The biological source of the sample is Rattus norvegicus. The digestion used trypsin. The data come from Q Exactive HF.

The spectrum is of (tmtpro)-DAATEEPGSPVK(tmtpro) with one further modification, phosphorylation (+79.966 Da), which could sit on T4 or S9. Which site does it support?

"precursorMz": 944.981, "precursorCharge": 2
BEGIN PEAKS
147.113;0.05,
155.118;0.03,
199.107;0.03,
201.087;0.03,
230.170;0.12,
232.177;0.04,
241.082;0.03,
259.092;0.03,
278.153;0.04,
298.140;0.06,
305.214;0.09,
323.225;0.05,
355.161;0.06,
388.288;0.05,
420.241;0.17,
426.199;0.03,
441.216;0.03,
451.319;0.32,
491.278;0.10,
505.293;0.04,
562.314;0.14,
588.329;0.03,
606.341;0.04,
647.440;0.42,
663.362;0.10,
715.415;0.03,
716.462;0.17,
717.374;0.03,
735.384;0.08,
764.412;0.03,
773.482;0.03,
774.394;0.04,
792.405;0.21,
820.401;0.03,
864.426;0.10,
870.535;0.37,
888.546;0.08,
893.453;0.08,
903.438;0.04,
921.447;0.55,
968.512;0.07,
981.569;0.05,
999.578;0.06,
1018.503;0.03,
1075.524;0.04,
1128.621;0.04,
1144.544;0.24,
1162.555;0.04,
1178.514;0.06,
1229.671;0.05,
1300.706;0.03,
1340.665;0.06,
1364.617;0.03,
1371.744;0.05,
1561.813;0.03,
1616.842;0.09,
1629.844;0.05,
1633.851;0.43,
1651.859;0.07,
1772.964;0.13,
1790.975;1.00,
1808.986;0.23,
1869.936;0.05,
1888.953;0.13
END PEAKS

Looking at b(4) at 663.362, b(5) at 792.405 and b(6) at 921.447, the match is with S9, not with T4. So it is S9: (tmtpro)-DAATEEPGS(ph)PVK(tmtpro).

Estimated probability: 99%
Fragment annotation: 241.082 internal EE-H2O, 259.092 internal EE, 305.214 cleaved tag, 420.241 b(1), 451.319 y(1), 491.278 b(2), 562.314 b(3), 647.440 y(3), 663.362 b(4), 716.462 y(4)-H3PO4, 764.412 a(5), 773.482 y(5)-H3PO4, 774.394 b(5)-H2O, 792.405 b(5), 870.535 y(6)-H3PO4, 893.453 a(6), 903.438 b(6)-H2O, 921.447 b(6), 968.512 y(6), 999.578 y(7)-H3PO4, 1018.503 b(7), 1075.524 b(8), 1128.621 y(8)-H3PO4, 1144.544 b(9)-H3PO4, 1229.671 y(9)-H3PO4, 1300.706 y(10)-H3PO4, 1340.665 b(11)-H3PO4, 1371.744 y(11)-H3PO4, 1888.953 parent